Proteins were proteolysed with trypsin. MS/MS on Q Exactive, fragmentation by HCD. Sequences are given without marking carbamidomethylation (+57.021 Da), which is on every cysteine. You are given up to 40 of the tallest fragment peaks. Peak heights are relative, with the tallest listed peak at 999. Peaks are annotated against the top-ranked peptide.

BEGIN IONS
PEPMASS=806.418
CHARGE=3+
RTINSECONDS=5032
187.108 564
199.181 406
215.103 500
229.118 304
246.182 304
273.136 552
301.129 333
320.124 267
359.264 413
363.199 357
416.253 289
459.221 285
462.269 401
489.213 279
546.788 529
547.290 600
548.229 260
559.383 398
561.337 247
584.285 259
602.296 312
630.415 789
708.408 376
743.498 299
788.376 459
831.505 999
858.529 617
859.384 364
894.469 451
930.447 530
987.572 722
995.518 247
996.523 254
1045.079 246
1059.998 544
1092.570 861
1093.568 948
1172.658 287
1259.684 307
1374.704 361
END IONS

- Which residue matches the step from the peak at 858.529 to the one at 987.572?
  Observed difference: 129.043. Matching residue: glutamate (E). Residue mass: 129.043.

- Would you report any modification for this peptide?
  None.

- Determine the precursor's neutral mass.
  2416.232 Da; that is (m/z − 1.00728) times 3.

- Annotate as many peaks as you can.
  y2	246.182
y3	359.264
y5	559.383
y6	630.415
y7	743.498
y8	858.529
y9	987.572
y11	1172.658
y12	1259.684
y13	1374.704
b5	489.213
b6	602.296
b7	788.376
b9	930.447
b6-H2O	584.285

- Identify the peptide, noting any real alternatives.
  LGSCALWAALDSGQEDIASIIVK [high]

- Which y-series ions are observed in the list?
  y2, y3, y5, y6, y7, y8, y9, y11, y12 and y13.